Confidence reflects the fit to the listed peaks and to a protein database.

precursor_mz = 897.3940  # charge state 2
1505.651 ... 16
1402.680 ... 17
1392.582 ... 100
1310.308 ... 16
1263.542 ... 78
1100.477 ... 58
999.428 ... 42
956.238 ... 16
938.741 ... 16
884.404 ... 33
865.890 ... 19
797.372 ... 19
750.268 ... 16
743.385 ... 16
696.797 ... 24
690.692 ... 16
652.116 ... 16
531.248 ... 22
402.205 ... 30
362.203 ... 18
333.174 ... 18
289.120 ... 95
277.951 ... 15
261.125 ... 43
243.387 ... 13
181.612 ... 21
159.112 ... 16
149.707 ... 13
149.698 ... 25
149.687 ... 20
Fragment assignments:
ion	m/z
a2	261.125
b2	289.120
b3	402.205
b4	531.248
y11(2+)	696.797
y6	797.372
y7	884.404
y8	999.428
y9	1100.477
y10	1263.542
y11	1392.582
y12	1505.651
Call: [+27.9949]-M[+15.9949]LLEYTDSSYDEKR, 80%; alternatively something else, 20%

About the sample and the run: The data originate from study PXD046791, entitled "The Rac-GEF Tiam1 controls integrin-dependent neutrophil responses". Sample organism: Mus musculus. The study asks how the Rac-GEF Tiam1 controls neutrophil adhesion, migration and effector responses. Proteins binding nucleotide-free GST-Rac1-G15A were pulled down from fMLP-stimulated wild type and Tiam1 knockout mouse neutrophils and identified by mass spectrometry. Conditions of this sample: material: neutrophils; treatment: fMLP; bait GST-Rac1-G15A; extract: GST-Rac1-G15A pull-down, high-pH reversed-phase fractions. Protein cleavage by trypsin. Acquisition details: instrument Orbitrap Fusion Lumos, fragmentation HCD.